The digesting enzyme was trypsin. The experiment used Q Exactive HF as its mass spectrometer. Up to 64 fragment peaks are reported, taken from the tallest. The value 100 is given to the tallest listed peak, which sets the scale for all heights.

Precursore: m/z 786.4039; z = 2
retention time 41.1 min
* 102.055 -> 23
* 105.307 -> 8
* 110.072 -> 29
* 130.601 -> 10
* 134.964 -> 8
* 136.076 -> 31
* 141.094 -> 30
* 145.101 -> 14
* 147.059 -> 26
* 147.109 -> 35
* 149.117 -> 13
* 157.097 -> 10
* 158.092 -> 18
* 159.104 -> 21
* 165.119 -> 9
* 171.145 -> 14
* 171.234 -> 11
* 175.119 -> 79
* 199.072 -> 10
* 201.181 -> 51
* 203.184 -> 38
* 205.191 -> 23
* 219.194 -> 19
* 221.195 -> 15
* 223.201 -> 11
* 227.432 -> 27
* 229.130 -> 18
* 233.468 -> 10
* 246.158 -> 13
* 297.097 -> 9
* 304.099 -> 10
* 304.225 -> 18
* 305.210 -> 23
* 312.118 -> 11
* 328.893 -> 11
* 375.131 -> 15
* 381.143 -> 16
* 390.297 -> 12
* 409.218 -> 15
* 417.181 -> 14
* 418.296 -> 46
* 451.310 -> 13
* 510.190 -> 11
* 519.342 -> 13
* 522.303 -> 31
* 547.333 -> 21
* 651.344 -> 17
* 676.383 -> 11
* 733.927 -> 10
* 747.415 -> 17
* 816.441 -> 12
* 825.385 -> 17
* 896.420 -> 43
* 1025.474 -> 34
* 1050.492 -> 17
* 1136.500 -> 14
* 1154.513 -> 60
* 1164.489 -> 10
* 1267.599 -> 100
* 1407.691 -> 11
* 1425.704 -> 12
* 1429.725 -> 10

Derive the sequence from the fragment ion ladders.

With m/z 786.4039 and charge 2+, the precursor has a neutral mass of 1570.793 Da.

From the C-terminus, the y series, with water plus one proton (19.018) as its origin:
y1 175.119: +156.101 = R
y2 246.158: +71.039 = A
y3 409.218: +163.060 = Y
y4 522.303: +113.085 = L/I
y5 651.344: +129.041 = E
y(n) 825.385: +174.041 = residues left unassigned
y(n) 896.420: +71.035 = A
y(n) 1025.474: +129.054 = E
y(n) 1154.513: +129.039 = E
Gap from the last y ion to MH+: 417.29 = L/I with the terminal +304.21

b series | from N-terminus | start H+ (1.007):
b1 418.296: +417.289 = L/I with the terminal +304.21
b2 547.333: +129.037 = E
b3 676.383: +129.050 = E
b4 747.415: +71.032 = A
b(n) 1050.492: +303.077 = residues left unassigned

So far the sequence reads [+304.2054]-LEEA{174.041}ELYAR, with masses in place of the unread parts. Any L could be I.

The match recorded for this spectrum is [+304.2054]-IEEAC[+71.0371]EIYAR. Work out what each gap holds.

Gap 174.041 -> C[+71.0371] (174.046)
Calculated mass 1570.797 Da; observed 1570.793 Da.

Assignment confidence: fairly confident
Annotation:
102.06 imm(E)
136.08 imm(Y)
158.09 y1-NH3+
175.12 y1+
229.13 y2-NH3+
246.16 y2+
305.21 intact tag
375.13 int EAC[+71.0371]
390.30 a1+
409.22 y3+
417.18 int C[+71.0371]EI
418.30 b1+
519.34 a2+
522.30 y4+
547.33 b2+
651.34 y5+
676.38 b3+
747.42 b4+
825.39 y6+
896.42 y7+
1025.47 y8+
1050.49 b6+
1136.50 y9-H2O+
1154.51 y9+